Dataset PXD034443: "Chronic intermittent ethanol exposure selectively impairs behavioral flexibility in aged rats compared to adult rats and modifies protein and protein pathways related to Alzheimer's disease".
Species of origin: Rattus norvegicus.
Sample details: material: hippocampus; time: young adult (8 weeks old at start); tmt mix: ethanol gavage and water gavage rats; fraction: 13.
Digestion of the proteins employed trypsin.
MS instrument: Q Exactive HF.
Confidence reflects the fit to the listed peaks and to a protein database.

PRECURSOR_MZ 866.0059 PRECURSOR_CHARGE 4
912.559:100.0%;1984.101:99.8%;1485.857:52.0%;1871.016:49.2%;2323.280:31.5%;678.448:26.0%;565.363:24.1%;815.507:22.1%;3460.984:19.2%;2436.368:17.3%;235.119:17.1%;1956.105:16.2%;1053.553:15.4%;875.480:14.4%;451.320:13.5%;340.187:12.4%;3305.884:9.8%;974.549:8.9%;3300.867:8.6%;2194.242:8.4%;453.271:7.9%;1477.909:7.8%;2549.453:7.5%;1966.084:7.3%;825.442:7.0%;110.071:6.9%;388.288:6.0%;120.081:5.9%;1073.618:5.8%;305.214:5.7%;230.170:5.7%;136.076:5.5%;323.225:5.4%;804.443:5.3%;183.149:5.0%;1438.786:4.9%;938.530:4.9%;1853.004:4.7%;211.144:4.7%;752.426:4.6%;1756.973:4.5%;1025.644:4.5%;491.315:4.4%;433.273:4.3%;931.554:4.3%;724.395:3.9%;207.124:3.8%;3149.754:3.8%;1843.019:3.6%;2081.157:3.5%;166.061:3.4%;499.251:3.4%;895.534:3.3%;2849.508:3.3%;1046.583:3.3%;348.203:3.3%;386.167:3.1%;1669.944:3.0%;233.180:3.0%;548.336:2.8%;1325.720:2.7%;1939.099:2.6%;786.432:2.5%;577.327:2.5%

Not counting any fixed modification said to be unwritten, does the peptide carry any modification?
Yes. Modification list: a TMTpro tag on the N-terminus, a TMTpro tag on K8 and a TMTpro tag on K23.

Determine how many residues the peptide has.
It has 23 residues.

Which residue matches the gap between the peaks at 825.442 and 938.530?
The spacing of 113.088 matches leucine or isoleucine (L/I), whose residue mass is 113.084.

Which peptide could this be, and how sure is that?
[+304.2071]-QGSFTIDK[+304.2071]PSSNIPIELIPHINK[+304.2071] (almost certain)

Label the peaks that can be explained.
* 110.071 = imm(H)
* 120.081 = imm(F)
* 183.149 = internal-IP-CO
* 207.124 = internal-PH-CO
* 211.144 = internal-IP
* 235.119 = internal-PH
* 305.214 = intact tag
* 340.187 = internal-PIE
* 348.203 = internal-IPH
* 386.167 = internal-PSSN
* 433.273 = b1
* 451.320 = y1
* 453.271 = internal-IPIE
* 499.251 = internal-PSSNI
* 548.336 = y2-NH3
* 565.363 = y2
* 577.327 = b3
* 678.448 = y3
* 724.395 = b4
* 815.507 = y4
* 825.442 = b5
* 895.534 = y5-NH3
* 912.559 = y5
* 938.530 = b6
* 1025.644 = y6
* 1053.553 = b7
* 1477.909 = y10
* 1485.857 = b8
* 1669.944 = b10
* 1756.973 = b11
* 1843.019 = a12
* 1853.004 = b12-H2O
* 1871.016 = b12
* 1956.105 = a13
* 1966.084 = b13-H2O
* 1984.101 = b13
* 2081.157 = b14
* 2194.242 = b15
* 2323.280 = b16
* 2436.368 = b17
* 2549.453 = b18
* 3460.984 = prec

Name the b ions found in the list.
b1, b3, b4, b5, b6, b7, b8, b10, b11, b12, b13, b14, b15, b16, b17 and b18.

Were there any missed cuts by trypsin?
No missed cleavages.